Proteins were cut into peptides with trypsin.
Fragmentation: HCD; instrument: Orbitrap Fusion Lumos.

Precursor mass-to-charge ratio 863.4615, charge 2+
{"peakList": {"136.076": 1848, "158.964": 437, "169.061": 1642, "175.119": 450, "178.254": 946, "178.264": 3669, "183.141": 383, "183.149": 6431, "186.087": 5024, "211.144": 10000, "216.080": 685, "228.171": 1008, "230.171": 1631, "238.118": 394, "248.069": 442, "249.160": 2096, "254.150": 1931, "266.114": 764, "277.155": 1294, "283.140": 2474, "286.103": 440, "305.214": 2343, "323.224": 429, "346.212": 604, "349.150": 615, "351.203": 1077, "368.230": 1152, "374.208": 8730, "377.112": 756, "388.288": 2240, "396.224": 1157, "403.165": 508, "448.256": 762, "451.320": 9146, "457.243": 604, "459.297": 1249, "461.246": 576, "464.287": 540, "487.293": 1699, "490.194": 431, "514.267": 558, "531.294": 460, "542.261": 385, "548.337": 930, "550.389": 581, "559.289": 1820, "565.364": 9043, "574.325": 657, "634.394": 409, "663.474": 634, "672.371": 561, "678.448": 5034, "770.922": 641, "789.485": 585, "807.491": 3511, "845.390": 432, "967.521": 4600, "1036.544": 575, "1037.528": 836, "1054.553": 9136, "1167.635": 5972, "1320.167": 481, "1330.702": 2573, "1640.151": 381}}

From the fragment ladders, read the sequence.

The precursor m/z of 863.4615 at charge 2+ translates to a neutral mass of 1724.908 Da.

The y ions, taken from the C-terminus, build up from water plus a proton (19.018):
y1 451.320: +432.302 = K(+304.21)
y2 565.364: +114.044 = N
y3 678.448: +113.084 = L/I
y4 807.491: +129.043 = E
y5 967.521: +160.030 = C(+57.02)
y6 1054.553: +87.032 = S
y7 1167.635: +113.082 = L/I
y8 1330.702: +163.067 = Y
Going from the last y ion to the whole peptide (MH+): 395.21 = an unresolved gap

b ladder, read from the N-terminal end, beginning with a proton (1.007):
b2 186.087: +185.080 = a gap that fits A + N, or G + Q (order open)
b3 283.140: +97.053 = P
b4 396.224: +113.084 = L/I
b5 559.289: +163.065 = Y
b6 672.371: +113.082 = L/I

Result: <185.080>PLYLSC(+57.02)ELNK(+304.21), incomplete where a mass is shown. Mass does not tell L from I, so L stands for either.

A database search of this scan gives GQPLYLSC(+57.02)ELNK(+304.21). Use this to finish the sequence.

Gap 185.080 -> GQ (185.080)
The whole peptide comes to 1724.909 Da, against 1724.908 measured.

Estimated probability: 0.99
Fragment assignments:
| m/z | ion |
|---|---|
| 451.320 | y1+ |
| 565.364 | y2+ |
| 678.448 | y3+ |
| 807.491 | y4+ |
| 967.521 | y5+ |
| 1054.553 | y6+ |
| 1167.635 | y7+ |
| 1330.702 | y8+ |
| 770.922 | y10++ |
| 186.087 | b2+ |
| 283.140 | b3+ |
| 396.224 | b4+ |
| 559.289 | b5+ |
| 672.371 | b6+ |
| 548.337 | y2-NH3+ |
| 789.485 | y4-H2O+ |
| 1036.544 | y6-H2O+ |
| 1037.528 | y6-NH3+ |
| 169.061 | b2-NH3+ |
| 266.114 | b3-NH3+ |
| 542.261 | b5-NH3+ |
| 368.230 | a4+ |
| 531.294 | a5+ |
| 183.149 | int PL-CO |
| 211.144 | int PL |
| 248.069 | int SC(+57.02) |
| 249.160 | int LY-CO |
| 277.155 | int LY |
| 374.208 | int PLY |
| 377.112 | int SC(+57.02)E |
| 403.165 | int C(+57.02)EL |
| 487.293 | int PLYL |
| 490.194 | int LSC(+57.02)E |
| 574.325 | int PLYLS |
| 136.076 | immonium Y |
| 305.214 | cleaved tag |